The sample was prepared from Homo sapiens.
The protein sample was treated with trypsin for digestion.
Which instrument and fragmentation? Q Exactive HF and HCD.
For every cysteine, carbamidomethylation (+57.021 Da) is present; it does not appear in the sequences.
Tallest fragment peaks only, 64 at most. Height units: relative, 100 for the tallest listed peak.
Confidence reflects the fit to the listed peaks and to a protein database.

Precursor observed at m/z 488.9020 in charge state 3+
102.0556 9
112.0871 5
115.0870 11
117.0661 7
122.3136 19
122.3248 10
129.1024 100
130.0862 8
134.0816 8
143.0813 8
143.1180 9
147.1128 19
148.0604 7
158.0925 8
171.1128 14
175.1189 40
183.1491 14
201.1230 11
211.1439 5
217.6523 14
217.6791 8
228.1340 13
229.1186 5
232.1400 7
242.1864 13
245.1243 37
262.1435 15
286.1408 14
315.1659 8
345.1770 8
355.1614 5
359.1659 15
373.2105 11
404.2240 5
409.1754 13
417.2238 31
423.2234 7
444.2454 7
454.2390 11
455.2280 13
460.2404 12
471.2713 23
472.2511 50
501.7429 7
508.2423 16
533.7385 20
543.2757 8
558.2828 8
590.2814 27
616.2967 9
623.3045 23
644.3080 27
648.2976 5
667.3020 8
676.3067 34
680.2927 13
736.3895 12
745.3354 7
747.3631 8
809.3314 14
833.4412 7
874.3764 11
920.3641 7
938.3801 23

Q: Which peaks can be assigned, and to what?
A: 147.1128 [y1 +K] | 262.1435 [y2 +D] | 409.1754 [y3 +M[Oxidation]] | 508.2423 [y4 +V] | 680.2927 [y6 +GD] | 809.3314 [y7 +E] | 938.3801 [y8 +E] | 533.7385 [y9++ +K] | 590.2814 [y10++ +L] | 676.3067 [y12++ +GD] | 171.1128 [b2 +LG] | 286.1408 [b3 +D] | 129.1024 [y1-H2O] | 130.0862 [y1-NH3] | 345.1770 [y3-CH4SO] | 444.2454 [y4-CH4SO] | 616.2967 [y6-CH4SO] | 745.3354 [y7-CH4SO] | 874.3764 [y8-CH4SO] | 920.3641 [y8-H2O] | 501.7429 [y9-CH4SO++] | 558.2828 [y10-CH4SO++] | 644.3080 [y12-CH4SO++] | 667.3020 [y12-H2O++] | 143.1180 [a2] | 102.0556 [imm(E)]

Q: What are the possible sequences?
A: LGDLKEEGDVM[Oxidation]DK
Match probability: 0.99

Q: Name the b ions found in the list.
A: b2 and b3.

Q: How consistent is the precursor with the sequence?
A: Calculated m/z: 488.9011; error: +1.9 ppm.

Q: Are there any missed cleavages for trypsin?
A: Cleavage was missed after K5, for a total of 1.

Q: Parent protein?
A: Pumilio homolog 1 (PUM1, Q14671), residues 266 to 278.